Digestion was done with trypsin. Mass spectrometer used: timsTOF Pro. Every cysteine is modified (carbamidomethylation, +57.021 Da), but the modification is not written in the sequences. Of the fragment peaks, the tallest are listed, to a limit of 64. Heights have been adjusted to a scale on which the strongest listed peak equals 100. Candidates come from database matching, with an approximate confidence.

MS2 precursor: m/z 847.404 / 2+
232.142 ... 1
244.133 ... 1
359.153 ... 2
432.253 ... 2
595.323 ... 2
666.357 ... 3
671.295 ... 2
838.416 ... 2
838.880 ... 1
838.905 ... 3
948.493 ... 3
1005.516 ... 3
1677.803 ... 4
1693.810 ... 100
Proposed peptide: DKDQTTGPGQAYSLGR
Certainty: 99%
Competing matches: none close
Modifications: none
Monoisotopic mass: 1692.8067 Da
Bonds covered: 8 of 15
Precursor neutral mass: 1692.793 Da
Residues the ladder does not order: D1-K2, Q4-T6, P8-Q10, S13-L14, G15-R16
Explained peaks: p (1693.810) | y6 (666.357) | y9 (948.493) | y10 (1005.516) | p-NH3^2 (838.905) | y4 (432.253) | p-H2O^2 (838.416) | y5 (595.323) | b6-H2O (671.295) | b3 (359.153) | y2 (232.142) | b2 (244.133)